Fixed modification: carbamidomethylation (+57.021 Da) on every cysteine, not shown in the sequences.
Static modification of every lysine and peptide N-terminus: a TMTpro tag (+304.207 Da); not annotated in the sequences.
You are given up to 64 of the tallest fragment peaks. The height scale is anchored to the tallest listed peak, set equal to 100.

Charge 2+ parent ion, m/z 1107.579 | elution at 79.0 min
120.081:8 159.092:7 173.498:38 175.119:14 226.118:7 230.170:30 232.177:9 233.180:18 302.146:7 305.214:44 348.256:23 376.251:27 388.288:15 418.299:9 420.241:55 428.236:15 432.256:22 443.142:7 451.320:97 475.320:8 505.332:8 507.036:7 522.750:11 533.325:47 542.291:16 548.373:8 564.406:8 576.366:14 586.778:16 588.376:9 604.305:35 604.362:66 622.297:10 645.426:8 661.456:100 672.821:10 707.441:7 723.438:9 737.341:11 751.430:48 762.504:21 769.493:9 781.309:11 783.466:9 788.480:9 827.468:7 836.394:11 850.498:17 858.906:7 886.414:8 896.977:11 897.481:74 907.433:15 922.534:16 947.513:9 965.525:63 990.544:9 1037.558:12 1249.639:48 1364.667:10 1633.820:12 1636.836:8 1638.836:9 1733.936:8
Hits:
- DLAFVDPDDCTPLK: 99%
Modified residues: only the fixed ones; Elemental formula: C86[13C]14H158N18[15N]4O31S; Calculated monoisotopic mass: 2213.1535 Da; Share of listed intensity explained: 54%; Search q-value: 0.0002
Peak identities:
- y1, 451.32
- y2, 564.41
- y3, 661.46
- y4, 762.50
- y5, 922.53
- y6, 1037.56
- y8, 1249.64
- y9, 1364.67
- b1, 420.24
- b2, 533.33
- b3, 604.36
- b4, 751.43
- b5, 850.50
- b6, 965.53
- b6-H2O, 947.51
- a2, 505.33
- a3, 576.37
- a4, 723.44
- int DPDD, 443.14
- imm. F, 120.08
- tag ion, 305.21

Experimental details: The origin of the sample is Rattus norvegicus. The peptides come from proteins digested with trypsin. Spectra from Orbitrap Fusion, fragmentation method HCD.